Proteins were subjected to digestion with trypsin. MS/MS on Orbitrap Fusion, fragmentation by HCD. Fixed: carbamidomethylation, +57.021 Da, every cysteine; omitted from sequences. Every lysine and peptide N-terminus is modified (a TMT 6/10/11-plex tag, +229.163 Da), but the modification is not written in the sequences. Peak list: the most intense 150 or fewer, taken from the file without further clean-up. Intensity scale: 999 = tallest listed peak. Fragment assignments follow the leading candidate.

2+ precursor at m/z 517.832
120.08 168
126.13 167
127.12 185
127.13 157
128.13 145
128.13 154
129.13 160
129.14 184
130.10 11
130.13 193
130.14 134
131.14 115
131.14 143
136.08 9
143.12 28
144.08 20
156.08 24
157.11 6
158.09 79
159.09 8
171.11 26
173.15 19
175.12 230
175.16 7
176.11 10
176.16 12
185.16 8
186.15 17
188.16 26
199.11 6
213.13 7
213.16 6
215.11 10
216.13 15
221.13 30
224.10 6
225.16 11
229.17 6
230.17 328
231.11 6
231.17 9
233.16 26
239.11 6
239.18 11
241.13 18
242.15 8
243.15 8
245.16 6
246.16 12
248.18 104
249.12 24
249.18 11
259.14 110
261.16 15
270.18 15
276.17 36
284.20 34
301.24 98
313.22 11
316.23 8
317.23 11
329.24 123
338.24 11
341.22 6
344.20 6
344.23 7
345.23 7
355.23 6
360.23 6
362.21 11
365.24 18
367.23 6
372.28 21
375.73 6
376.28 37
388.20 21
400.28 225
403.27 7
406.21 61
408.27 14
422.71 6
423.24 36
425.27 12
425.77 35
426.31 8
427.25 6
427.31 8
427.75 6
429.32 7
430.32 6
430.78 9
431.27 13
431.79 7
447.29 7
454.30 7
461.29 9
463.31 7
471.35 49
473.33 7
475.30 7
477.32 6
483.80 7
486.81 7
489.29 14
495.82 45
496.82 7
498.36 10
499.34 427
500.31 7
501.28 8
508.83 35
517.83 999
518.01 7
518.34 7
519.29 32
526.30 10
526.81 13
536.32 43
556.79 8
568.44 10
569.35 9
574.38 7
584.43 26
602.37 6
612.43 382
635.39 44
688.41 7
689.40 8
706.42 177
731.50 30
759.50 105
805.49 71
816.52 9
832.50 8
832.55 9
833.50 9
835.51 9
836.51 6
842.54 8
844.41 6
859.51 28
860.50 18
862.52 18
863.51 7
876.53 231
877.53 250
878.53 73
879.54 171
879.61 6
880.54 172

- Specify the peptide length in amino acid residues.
  It contains 7 residues.

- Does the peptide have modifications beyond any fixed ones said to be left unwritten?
  No reportable modification.

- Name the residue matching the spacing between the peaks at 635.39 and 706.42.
  The interval measures 71.03 and matches alanine (A), residue mass 71.04.

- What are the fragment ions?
  175.12 y1 | 276.17 y2 | 423.24 y3 | 536.32 y4 | 635.39 y5 | 706.42 y6 | 329.24 b1 | 400.28 b2 | 499.34 b3 | 612.43 b4 | 759.50 b5 | 157.11 y1-18 | 158.09 y1-17 | 259.14 y2-17 | 406.21 y3-17 | 688.41 y6-18 | 689.40 y6-17 | 842.54 b6-18 | 301.24 a1 | 372.28 a2 | 471.35 a3 | 584.43 a4 | 731.50 a5 | 508.83 p-18^2 | 517.83 p^2 | 143.12 internal-AV-28 | 171.11 internal-AV | 185.16 internal-VL-28 | 213.16 internal-VL | 221.13 internal-FT-28 | 231.11 internal-FT-18 | 233.16 internal-LF-28 | 249.12 internal-FT | 261.16 internal-LF | 284.20 internal-AVL | 344.20 internal-LFT-18 | 360.23 internal-VLF | 362.21 internal-LFT | 431.27 internal-AVLF | 120.08 immonium F | 230.17 whole tag | 126.13 reporter ion | 127.12 reporter ion | 127.13 reporter ion | 128.13 reporter ion | 128.13 reporter ion | 129.13 reporter ion | 129.14 reporter ion | 130.13 reporter ion | 130.14 reporter ion | 131.14 reporter ion | 131.14 reporter ion | 231.17 whole tag isotope | 518.34 p^2 isotope

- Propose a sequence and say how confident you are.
    VAVLFTR - confident, 99%

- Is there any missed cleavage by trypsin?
  Zero.

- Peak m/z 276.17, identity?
  The ion y2 accounts for m/z 276.17: the last 2 residues (TR), charge 1+.

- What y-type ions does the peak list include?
  y1, y2, y3, y4, y5 and y6.

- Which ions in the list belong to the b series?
  b1, b2, b3, b4 and b5.